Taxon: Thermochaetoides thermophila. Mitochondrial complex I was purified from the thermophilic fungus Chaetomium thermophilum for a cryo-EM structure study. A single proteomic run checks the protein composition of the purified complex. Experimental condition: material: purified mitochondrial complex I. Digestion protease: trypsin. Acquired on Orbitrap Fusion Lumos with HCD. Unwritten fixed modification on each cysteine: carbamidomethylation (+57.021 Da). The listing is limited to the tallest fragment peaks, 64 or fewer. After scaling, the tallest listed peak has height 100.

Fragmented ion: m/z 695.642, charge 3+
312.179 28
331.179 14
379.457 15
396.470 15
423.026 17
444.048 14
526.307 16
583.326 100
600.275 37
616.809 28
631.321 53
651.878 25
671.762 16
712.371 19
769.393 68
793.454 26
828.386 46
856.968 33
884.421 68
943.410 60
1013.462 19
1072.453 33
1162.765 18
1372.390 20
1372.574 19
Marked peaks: y2 at 312.179 | y4 at 526.307 | y5 at 583.326 | b5 at 600.275 | y6 at 712.371 | y7 at 769.393 | b7 at 828.386 | y8 at 884.421 | b8 at 943.410 | y9 at 1013.462 | b9 at 1072.453 | y12 at 1372.574
Potential peptides:
1. AREENLDDEEDGEGTIHR - 0.99
Mods: none; Molecular formula: C82H129N27O37; Source protein: Uncharacterized protein (CTHT_0012200, G0S135); Protein's organism: Chaetomium thermophilum